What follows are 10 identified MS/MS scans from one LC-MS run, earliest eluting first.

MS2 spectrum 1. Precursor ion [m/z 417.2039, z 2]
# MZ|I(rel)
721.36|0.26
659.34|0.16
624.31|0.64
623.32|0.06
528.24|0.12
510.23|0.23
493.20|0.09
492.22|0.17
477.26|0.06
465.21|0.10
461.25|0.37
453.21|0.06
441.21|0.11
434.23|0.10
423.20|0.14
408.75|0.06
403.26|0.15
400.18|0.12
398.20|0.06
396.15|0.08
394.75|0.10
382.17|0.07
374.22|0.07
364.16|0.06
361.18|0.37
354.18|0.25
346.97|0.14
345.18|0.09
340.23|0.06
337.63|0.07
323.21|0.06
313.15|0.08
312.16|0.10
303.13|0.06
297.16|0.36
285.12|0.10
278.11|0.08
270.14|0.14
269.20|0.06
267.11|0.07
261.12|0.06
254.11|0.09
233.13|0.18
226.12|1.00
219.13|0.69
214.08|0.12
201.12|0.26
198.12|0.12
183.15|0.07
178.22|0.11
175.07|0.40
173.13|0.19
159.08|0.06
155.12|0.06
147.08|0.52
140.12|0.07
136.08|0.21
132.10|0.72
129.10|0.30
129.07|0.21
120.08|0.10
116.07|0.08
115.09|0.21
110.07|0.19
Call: SSPQAGSSL
How sure: 0.99
Matched intensity: 39%; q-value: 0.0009
Annotated peaks: y1 at 132.10, a2 at 147.08, b2 at 175.07, y2-H2O at 201.12, y2 at 219.13, b3-H2O at 254.11, internal PQA at 297.16, internal AGSS at 303.13, internal SPQ at 313.15, y4-H2O at 345.18, internal PQAG at 354.18, b4-H2O at 382.17, b4 at 400.18, y5 at 434.23, internal PQAGS at 441.21, b5-H2O at 453.21, b6-H2O at 510.23, b6 at 528.24, y7 at 659.34

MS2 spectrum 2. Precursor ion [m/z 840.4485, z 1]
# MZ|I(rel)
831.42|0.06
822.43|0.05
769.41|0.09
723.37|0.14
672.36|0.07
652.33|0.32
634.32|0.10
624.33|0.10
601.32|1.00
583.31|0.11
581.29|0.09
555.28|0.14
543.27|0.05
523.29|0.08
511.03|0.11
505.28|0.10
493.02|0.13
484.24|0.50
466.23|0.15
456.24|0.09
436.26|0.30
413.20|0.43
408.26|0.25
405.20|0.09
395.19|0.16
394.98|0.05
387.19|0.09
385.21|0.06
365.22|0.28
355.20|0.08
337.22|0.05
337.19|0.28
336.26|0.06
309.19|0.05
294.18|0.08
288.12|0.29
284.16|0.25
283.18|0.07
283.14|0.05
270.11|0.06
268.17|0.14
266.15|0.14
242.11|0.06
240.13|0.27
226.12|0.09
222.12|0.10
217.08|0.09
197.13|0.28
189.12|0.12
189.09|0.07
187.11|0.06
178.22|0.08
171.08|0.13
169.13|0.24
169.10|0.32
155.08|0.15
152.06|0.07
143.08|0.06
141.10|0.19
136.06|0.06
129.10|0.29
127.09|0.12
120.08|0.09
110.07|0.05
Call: APAPVSEAV
How sure: 0.99
Matched intensity: 65%; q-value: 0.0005
Annotated peaks: a2 at 141.10, b2 at 169.10, y2 at 189.12, b3 at 240.13, internal PAP at 266.15, internal APV at 268.17, internal SEA-H2O at 270.11, internal PVS at 284.16, internal SEA at 288.12, a4 at 309.19, b4 at 337.19, internal APVS at 355.20, internal PAPV at 365.22, y4-H2O at 387.19, y4 at 405.20, a5 at 408.26, internal PVSE at 413.20, b5 at 436.26, internal PVSEA at 484.24, b6-H2O at 505.28, b6 at 523.29, internal PAPVSE at 581.29, y6-H2O at 583.31, y6 at 601.32, a7 at 624.33, b7-H2O at 634.32, b7 at 652.33, y7 at 672.36, b8 at 723.37, y8 at 769.41

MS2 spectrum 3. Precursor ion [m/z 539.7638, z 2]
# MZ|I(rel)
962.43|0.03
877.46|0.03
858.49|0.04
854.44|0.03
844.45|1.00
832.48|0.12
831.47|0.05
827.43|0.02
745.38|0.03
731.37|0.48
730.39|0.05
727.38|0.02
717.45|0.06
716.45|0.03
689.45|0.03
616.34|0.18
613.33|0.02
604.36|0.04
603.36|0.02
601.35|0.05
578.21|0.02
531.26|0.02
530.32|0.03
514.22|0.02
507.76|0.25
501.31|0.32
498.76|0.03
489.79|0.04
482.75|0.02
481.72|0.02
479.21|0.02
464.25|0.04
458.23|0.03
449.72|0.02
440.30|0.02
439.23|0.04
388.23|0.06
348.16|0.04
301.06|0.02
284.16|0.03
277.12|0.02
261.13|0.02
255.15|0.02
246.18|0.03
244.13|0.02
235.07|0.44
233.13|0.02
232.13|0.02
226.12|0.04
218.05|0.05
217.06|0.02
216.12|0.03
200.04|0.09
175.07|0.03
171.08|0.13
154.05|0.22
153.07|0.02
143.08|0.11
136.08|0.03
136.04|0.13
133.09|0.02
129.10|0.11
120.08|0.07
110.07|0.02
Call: SM(+15.99)LDDLRNV
How sure: 0.99
Matched intensity: 60%; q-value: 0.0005
Annotated peaks: b2-CH4SO at 171.08, b2-H2O at 217.06, y2 at 232.13, internal M(+15.99)L-CO at 233.13, b2 at 235.07, internal M(+15.99)L at 261.13, b3-CH4SO at 284.16, b3 at 348.16, y3 at 388.23, y4 at 501.31, precursor-CH4SO 2+ at 507.76, b5-CH4SO at 514.22, precursor-NH3 2+ at 531.26, b5 at 578.21, y5 at 616.34, y6 at 731.37, y7-NH3 at 827.43, y7 at 844.45
Another precursor seems to contribute: RLAVYIDKV (2+, m/z 538.83): y2 at 246.18, b4 at 440.30, b5 at 603.36, b6 at 716.45, b7 at 831.47

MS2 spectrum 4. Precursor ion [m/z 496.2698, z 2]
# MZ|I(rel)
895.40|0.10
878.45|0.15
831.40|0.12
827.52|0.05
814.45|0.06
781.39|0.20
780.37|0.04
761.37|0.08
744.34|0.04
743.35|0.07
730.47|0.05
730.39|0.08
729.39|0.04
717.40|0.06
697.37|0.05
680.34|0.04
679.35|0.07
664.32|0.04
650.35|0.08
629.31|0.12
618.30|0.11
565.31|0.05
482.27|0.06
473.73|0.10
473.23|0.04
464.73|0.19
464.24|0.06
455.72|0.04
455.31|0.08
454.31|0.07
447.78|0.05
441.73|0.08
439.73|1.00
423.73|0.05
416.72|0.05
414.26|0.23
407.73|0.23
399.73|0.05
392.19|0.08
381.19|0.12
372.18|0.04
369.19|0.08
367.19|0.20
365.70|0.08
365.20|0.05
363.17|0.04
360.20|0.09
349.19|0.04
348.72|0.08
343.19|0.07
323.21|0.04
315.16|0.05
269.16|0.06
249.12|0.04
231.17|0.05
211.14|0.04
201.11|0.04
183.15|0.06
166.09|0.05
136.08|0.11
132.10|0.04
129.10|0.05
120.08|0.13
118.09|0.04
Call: IPMGKSM(+15.99)LV
How sure: 0.95
Matched intensity: 43%
Annotated peaks: y1 at 118.09, a2 at 183.15, b2 at 211.14, y2 at 231.17, y3-H2O at 360.20, internal KSM(+15.99) at 363.17, b7-H2O 2+ at 372.18, b7 2+ at 381.19, y8-CH4SO 2+ at 407.73, y8 2+ at 439.73, y6 at 650.35, b7-CH4SO at 697.37, y7-CH4SO at 717.40, b7-H2O at 743.35, b7-NH3 at 744.34, b7 at 761.37, y7 at 781.39, y8-CH4SO at 814.45, y8 at 878.45

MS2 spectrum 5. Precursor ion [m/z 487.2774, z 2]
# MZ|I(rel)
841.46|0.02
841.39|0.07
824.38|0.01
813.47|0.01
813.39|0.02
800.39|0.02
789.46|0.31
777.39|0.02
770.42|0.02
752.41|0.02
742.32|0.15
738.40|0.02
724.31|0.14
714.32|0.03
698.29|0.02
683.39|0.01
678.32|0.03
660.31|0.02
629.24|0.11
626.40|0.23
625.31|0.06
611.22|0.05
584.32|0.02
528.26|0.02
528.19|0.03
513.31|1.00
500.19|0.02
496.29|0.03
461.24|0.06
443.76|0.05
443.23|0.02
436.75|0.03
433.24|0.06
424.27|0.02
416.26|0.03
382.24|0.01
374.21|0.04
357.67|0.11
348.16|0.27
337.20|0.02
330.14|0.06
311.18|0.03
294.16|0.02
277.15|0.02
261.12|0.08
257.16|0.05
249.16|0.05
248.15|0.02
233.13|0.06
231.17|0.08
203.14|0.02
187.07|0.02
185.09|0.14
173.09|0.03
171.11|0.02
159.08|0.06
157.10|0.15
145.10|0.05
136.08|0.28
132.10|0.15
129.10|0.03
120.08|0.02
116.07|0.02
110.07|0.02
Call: SPYLPGRLA
How sure: 0.99
Matched intensity: 65%; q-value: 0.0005
Annotated peaks: imm(Y) at 136.08, a2 at 157.10, b2 at 185.09, y2 at 203.14, internal PY-CO at 233.13, internal YL-CO at 249.16, y5 2+ at 257.16, internal PY at 261.12, internal YL at 277.15, internal PGR at 311.18, b3-H2O at 330.14, b3 at 348.16, internal PYL at 374.21, y4 at 416.26, internal LPGR at 424.27, a4 at 433.24, b4-H2O at 443.23, y8 2+ at 443.76, b4 at 461.24, y5-NH3 at 496.29, y5 at 513.31, y6 at 626.40, y7 at 789.46

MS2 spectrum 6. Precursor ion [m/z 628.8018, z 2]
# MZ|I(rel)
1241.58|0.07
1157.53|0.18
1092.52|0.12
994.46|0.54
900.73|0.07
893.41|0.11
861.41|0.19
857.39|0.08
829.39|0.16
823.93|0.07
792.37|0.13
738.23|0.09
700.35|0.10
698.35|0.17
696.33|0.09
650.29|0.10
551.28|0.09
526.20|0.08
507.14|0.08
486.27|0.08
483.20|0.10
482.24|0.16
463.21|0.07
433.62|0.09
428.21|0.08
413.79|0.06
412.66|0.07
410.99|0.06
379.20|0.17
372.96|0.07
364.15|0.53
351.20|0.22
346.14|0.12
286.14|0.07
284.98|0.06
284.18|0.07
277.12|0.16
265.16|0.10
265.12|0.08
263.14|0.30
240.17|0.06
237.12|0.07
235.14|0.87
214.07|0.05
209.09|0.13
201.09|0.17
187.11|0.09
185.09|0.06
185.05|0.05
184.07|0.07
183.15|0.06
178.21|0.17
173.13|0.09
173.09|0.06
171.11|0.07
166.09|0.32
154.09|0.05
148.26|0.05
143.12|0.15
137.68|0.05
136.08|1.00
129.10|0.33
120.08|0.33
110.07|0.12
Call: VYTTAAHFAEF
How sure: 0.99
Matched intensity: 47%; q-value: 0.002
Annotated peaks: imm(H) at 110.07, imm(F) at 120.08, imm(Y) at 136.08, y1 at 166.09, internal TA at 173.09, internal AE at 201.09, a2 at 235.14, internal YT-CO at 237.12, b2 at 263.14, internal YT at 265.12, y2-H2O at 277.12, y5 at 650.29, y7 at 792.37, y8 at 893.41, y9 at 994.46, y10 at 1157.53

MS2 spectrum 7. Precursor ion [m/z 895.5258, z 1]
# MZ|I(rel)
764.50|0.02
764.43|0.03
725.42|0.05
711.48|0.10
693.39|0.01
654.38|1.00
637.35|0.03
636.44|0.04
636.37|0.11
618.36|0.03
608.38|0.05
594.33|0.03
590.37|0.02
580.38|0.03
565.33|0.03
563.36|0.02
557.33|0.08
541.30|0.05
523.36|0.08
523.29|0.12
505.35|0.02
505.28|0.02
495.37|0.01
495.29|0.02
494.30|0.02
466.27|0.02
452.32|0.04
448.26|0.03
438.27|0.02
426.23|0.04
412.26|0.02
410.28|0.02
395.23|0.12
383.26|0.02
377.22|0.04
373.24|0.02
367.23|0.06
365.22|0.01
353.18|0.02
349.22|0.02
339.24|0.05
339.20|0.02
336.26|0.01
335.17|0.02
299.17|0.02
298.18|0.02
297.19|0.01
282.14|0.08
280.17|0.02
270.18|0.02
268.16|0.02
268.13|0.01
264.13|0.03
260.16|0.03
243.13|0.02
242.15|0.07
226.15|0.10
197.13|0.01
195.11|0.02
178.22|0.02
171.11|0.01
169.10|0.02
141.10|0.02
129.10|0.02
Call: VAAPPSIQI
How sure: 0.99
Matched intensity: 64%; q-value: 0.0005
Annotated peaks: internal AP-CO at 141.10, internal AP at 169.10, b2 at 171.11, internal PP at 195.11, b3 at 242.15, y2 at 260.16, internal PPS-H2O at 264.13, internal PSI-H2O at 280.17, internal PPS at 282.14, internal PSI at 298.18, b4 at 339.20, internal APPS at 353.18, y3 at 373.24, internal PPSI at 395.23, internal PSIQ at 426.23, a6 at 495.29, b6-H2O at 505.28, b6 at 523.29, y5 at 557.33, a7 at 608.38, b7-H2O at 618.36, b7 at 636.37, y6-NH3 at 637.35, y6 at 654.38, y7 at 725.42, b8 at 764.43

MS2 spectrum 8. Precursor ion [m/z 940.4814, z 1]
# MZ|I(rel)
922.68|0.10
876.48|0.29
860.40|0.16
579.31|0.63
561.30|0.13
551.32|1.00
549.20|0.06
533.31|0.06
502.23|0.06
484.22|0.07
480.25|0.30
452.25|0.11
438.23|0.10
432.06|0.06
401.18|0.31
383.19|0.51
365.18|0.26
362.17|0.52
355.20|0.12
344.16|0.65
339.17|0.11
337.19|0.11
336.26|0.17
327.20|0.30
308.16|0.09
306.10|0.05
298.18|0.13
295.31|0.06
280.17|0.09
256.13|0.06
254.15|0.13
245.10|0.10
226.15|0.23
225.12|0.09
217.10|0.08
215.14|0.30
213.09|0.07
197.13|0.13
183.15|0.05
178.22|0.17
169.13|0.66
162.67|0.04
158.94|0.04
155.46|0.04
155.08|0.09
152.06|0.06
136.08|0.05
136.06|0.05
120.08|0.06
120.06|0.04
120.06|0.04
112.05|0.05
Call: (-17.03)-QLTGPVM(+15.99)PV
How sure: 0.99
Matched intensity: 61%; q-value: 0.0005
Annotated peaks: a2 at 197.13, y2 at 215.14, b2 at 225.12, internal GPV at 254.15, internal TGP at 256.13, a3 at 298.18, y3-H2O at 344.16, a4 at 355.20, y3 at 362.17, b4-H2O at 365.18, b4 at 383.19, internal GPVM(+15.99) at 401.18, a5 at 452.25, b5 at 480.25, a6 at 551.32, b6-H2O at 561.30, b6 at 579.31, precursor-CH4SO at 876.48

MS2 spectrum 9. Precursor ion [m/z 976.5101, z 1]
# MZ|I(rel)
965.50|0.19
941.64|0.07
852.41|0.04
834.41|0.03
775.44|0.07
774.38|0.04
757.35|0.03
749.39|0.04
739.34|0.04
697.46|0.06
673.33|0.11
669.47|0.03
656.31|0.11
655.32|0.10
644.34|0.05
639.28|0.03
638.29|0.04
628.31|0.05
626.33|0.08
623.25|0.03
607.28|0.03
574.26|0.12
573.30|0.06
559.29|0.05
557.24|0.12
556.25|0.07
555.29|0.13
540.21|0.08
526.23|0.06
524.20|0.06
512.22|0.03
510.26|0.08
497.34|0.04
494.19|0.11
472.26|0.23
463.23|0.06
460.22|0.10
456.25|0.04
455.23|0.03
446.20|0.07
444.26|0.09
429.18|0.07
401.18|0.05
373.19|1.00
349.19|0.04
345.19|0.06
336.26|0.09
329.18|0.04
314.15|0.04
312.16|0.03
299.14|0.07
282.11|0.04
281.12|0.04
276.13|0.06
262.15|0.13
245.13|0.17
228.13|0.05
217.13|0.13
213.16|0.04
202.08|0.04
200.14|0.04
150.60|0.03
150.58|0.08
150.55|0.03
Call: NSPFQVTAL
How sure: 0.99
Matched intensity: 19%; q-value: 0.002
Annotated peaks: b2 at 202.08, b3 at 299.14, b4-NH3 at 429.18, b4 at 446.20, b5-H2O at 556.25, b5-NH3 at 557.24, b5 at 574.26, b6-H2O at 655.32, b6-NH3 at 656.31, b6 at 673.33, b7-NH3 at 757.35, b7 at 774.38, y7 at 775.44

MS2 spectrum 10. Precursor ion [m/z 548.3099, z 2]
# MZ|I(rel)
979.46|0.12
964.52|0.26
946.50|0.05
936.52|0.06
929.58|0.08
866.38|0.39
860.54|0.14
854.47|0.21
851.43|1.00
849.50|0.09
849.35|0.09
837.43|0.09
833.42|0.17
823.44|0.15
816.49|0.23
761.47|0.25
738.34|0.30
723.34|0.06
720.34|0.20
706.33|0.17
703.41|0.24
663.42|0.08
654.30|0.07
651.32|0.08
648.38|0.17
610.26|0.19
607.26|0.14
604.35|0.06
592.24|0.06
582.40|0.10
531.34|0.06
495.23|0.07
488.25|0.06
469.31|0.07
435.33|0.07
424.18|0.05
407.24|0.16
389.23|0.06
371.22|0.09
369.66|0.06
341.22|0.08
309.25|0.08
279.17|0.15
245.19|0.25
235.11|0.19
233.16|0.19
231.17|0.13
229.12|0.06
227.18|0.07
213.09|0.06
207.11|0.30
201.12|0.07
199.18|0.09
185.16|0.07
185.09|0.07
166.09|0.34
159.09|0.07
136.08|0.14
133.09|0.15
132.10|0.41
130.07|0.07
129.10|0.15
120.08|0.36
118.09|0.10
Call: KIMDYSLLL
How sure: 0.99
Matched intensity: 30%; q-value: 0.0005
Annotated peaks: y1 at 132.10, imm(Y) at 136.08, y2-H2O at 227.18, y2 at 245.19, b4 at 488.25, b5 at 651.32, b6-H2O at 720.34, a7 at 823.44, b7-H2O at 833.42, b7 at 851.43, a8 at 936.52, b8-H2O at 946.50, b8 at 964.52
Another precursor seems to contribute: DPPNWQQLV (2+, m/z 548.78): y1 at 118.09, b2 at 213.09, y2 at 231.17, b4 at 424.18, b5 at 610.26, b7 at 866.38, b8 at 979.46

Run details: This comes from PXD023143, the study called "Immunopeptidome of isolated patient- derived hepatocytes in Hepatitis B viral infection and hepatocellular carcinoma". The sample was taken from Homo sapiens. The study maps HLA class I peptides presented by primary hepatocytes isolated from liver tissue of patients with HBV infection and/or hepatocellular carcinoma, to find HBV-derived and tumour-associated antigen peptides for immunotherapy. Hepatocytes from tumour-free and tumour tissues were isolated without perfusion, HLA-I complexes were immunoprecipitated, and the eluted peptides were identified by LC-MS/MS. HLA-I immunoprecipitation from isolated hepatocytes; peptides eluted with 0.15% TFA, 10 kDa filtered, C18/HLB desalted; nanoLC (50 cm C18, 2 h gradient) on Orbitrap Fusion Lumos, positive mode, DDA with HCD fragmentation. Conditions of this sample: extract: HLA-I bound peptides (immunoprecipitation). Was there a digestion step? No, the peptides were measured without protease treatment. For these measurements the instrument was Orbitrap Fusion Lumos and fragmentation was done by HCD.